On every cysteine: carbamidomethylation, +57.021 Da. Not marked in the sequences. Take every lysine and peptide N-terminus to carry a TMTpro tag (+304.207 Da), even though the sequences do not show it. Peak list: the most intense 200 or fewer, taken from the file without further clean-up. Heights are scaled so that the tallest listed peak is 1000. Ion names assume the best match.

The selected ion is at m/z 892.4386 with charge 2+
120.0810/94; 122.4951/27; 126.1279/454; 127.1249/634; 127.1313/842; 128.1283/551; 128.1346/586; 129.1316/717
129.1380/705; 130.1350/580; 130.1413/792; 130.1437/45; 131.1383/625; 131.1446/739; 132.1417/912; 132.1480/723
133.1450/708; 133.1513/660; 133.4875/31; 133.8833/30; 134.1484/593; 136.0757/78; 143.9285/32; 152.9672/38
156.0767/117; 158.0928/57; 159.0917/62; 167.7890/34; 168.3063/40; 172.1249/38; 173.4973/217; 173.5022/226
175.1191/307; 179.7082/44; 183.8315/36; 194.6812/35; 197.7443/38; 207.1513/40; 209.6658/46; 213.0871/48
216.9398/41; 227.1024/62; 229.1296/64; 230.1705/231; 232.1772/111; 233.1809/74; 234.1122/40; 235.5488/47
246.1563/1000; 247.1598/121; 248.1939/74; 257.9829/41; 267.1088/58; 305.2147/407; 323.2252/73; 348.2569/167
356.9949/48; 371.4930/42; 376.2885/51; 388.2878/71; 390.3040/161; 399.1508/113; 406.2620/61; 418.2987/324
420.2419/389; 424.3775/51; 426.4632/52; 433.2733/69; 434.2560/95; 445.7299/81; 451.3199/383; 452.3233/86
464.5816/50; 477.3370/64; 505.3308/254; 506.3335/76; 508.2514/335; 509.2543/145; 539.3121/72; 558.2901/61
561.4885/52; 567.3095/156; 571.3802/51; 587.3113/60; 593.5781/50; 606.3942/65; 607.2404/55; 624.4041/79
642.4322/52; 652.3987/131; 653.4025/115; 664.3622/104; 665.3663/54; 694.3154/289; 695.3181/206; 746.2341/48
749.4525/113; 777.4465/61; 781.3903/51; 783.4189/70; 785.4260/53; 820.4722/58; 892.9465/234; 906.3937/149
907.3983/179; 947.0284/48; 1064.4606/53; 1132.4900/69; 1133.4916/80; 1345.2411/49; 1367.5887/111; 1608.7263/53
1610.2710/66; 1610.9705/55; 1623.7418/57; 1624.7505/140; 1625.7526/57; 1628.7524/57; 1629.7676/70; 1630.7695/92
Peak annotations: 120.0810 (imm. F) | 126.1279 (tag reporter) | 127.1249 (tag reporter) | 127.1313 (tag reporter) | 128.1283 (tag reporter) | 128.1346 (tag reporter) | 129.1316 (tag reporter) | 129.1380 (tag reporter) | 130.1350 (tag reporter) | 130.1413 (tag reporter) | 130.1437 (tag reporter) | 131.1383 (tag reporter) | 131.1446 (tag reporter) | 132.1417 (tag reporter) | 132.1480 (tag reporter) | 133.1450 (tag reporter) | 133.1513 (tag reporter) | 134.1484 (tag reporter) | 158.0928 (y1-NH3) | 175.1191 (y1) | 229.1296 (y2-NH3) | 246.1563 (y2) | 247.1598 (y2 iso1) | 305.2147 (intact tag) | 390.3040 (a1) | 399.1508 (int PDAD) | 418.2987 (b1) | 477.3370 (a2) | 505.3308 (b2) | 506.3335 (b2 iso1) | 508.2514 (y4) | 509.2543 (y4 iso1) | 624.4041 (a3) | 652.3987 (b3) | 694.3154 (y6) | 695.3181 (y6 iso1) | 749.4525 (b4) | 906.3937 (y8) | 1132.4900 (y10) | 1133.4916 (y10 iso1)
Suggested sequence: LSFPEPDADFDAR (90%)
PTMs: only the fixed ones; Precursor error: -6.9 ppm; Stretches of unproven order: P6-D7, A8-D9, F10-D11

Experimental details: Sample from Rattus norvegicus. Proteins were proteolysed with trypsin. The spectra come from Orbitrap Fusion, and fragmentation was by HCD.